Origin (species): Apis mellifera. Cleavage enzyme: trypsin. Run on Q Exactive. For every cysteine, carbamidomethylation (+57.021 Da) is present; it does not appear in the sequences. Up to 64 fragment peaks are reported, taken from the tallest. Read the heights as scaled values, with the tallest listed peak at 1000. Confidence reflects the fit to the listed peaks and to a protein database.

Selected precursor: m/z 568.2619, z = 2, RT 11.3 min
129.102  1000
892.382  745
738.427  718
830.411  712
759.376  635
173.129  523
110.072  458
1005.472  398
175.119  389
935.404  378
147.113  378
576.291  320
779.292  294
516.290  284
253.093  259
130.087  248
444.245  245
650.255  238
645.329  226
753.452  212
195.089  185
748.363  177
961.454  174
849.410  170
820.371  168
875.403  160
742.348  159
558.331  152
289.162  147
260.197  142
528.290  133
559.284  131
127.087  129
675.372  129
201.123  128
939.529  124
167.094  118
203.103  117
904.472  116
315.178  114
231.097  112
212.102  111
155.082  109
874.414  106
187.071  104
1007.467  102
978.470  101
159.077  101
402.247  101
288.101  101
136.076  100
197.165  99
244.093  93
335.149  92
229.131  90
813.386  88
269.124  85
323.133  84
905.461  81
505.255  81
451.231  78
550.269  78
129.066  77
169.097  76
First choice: SSMANENLGGR
Match probability: 0.99
Runners-up: none
Mods: none
Chemical formula: C43H74N16O18S
Mass error: +0.4 ppm
Matched intensity: 22%
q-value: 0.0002
Protein: Cardiomyopathy-associated protein 5 isoform X1 (LOC412763, A0A7M7IJP0)
Neutral mass: 1134.509 Da
Peak assignments:
175.12,y1
288.10,b3-H2O
289.16,y3
402.25,y4
516.29,y5
645.33,y6
742.35,y7-NH3
759.38,y7
813.39,y8-NH3
830.41,y8
961.45,y9
Further peaks fit a co-eluting peptide: HGPNVAPSNLK (2+), giving y1 147.11, b2 195.09, y2 260.20, b5 505.26, b6 576.29, b9 874.41, y9 939.53